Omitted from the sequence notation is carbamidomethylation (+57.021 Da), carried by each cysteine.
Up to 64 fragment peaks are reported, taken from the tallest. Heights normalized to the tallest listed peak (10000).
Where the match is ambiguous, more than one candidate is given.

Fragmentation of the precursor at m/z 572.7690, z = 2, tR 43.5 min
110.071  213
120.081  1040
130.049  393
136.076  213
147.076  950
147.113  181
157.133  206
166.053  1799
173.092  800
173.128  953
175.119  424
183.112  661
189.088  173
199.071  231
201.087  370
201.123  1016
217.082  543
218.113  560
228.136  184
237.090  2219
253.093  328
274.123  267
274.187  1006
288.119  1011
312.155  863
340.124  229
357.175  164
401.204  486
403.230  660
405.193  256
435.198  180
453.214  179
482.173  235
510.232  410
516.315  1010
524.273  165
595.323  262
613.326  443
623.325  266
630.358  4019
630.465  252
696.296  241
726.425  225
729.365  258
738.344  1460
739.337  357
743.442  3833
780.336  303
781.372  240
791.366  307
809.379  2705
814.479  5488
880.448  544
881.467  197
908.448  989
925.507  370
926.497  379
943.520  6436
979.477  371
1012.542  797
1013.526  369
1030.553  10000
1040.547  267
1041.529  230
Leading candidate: HDSIGIDAVAM[+15.9949]
Conf.: firm
Molecular formula: C47H77N13O18S
Theoretical neutral mass: 1143.5230 Da
Explained intensity: 23%
Bond coverage: 9 of 10
Source protein: Phosphoribosylformylglycinamidine cyclo-ligase (purM, P67721)
Position in protein: 77-87
Neutral mass: 1143.523 Da
Cleavage: one end was not made by the enzyme
Peak annotations: 110.071 -> H immonium, 166.053 -> y1, 173.092 -> y2-CH4SO, 237.090 -> y2, 253.093 -> b2, 312.155 -> b6++, 340.124 -> b3, 357.175 -> int(GIDA), 405.193 -> b8++, 435.198 -> b4-H2O, 453.214 -> b4, 510.232 -> b5, 595.323 -> a6, 623.325 -> b6, 738.344 -> b7, 791.366 -> b8-H2O, 809.379 -> b8, 880.448 -> a9, 908.448 -> b9, 979.477 -> b10

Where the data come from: The sample under study is from Staphylococcus aureus. Proteins were proteolysed with trypsin. Mass spectrometer used: Orbitrap Fusion Lumos.